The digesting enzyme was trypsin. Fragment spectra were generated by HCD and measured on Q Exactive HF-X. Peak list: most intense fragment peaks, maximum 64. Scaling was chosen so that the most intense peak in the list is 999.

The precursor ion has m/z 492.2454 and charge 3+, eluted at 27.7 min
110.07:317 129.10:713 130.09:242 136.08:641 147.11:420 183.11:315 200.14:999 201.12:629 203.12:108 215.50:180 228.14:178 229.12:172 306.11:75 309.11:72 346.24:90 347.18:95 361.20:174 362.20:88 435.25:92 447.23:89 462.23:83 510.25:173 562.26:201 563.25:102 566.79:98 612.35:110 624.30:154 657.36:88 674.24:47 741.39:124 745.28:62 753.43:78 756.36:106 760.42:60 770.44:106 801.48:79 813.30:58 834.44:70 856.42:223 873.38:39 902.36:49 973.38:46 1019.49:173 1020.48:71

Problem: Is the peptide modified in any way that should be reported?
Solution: No, there is none to report.

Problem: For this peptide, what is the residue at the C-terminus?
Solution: The residue is lysine (K).

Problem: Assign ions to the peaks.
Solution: y1 +K at 147.11 | y3 +AK at 346.24 | y5 +HE at 612.35 | y6 +E at 741.39 | y7 +D at 856.42 | y8 +Y at 1019.49 | y8²⁺ at 510.25 | y9²⁺ +L at 566.79 | y10²⁺ +D at 624.30 | b2 +NL at 228.14 | y1-H2O at 129.10 | y1-NH3 at 130.09 | y6-H2O²⁺ at 362.20 | a2 at 200.14 | internal-LD-CO at 201.12 | internal-LD at 229.12 | imm(H) at 110.07 | imm(Y) at 136.08

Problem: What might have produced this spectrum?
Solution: NLDLYDEHEAKK, high, 99%

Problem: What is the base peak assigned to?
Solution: The ion a2 accounts for m/z 200.14: the first 2 residues (NL), charge 1+, minus CO.

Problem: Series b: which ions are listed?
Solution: b2.